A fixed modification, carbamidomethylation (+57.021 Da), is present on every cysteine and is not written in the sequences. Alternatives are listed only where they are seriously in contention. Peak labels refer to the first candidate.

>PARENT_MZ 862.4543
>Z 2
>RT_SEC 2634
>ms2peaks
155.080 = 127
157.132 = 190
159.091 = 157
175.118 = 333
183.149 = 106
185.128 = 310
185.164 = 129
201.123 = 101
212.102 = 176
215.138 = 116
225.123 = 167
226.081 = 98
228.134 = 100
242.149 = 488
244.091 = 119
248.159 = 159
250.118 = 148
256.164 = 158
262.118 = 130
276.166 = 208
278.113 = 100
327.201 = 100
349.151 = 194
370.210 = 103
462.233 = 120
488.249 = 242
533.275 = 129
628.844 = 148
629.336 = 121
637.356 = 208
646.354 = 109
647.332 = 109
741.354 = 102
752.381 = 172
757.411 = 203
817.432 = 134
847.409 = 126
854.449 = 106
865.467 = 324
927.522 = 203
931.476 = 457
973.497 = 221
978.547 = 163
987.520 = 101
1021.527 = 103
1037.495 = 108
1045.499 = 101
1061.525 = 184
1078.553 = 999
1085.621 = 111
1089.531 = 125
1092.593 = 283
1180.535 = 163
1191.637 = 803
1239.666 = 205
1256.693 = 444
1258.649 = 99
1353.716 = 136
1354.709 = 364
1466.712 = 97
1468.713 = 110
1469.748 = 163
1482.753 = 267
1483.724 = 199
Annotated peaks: 175.118 (y1 +R), 817.432 (y7), 931.476 (y8 +N), 1078.553 (y9 +F), 1191.637 (y10 +L), 1354.709 (y11 +Y), 185.128 (b2 +AL), 256.164 (b3 +A), 370.210 (b4 +N), 533.275 (b5 +Y), 646.354 (b6 +L), 1061.525 (y9-NH3), 629.336 (b6-NH3), 157.132 (a2), 349.151 (int. ANY), 462.233 (int. LANY)
Matches:
- ALANYLFNTEEALVR, probability 0.99
Mods: none
Calculated monoisotopic mass: 1722.8941 Da
Precursor mass error: -0.0 ppm
Explained intensity: 37%
Bond coverage: 8 of 14
Order not fixed by the main ion series: A1-L2, T9-V14

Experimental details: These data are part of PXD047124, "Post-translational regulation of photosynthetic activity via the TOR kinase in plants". Source organism: Nicotiana benthamiana. Recorded for this sample: material: leaf; treatment: biotin labelling; time: 30 min; extract: streptavidin enrichment of biotinylated proteins. For digestion, trypsin was used. These are HCD spectra acquired on Q Exactive.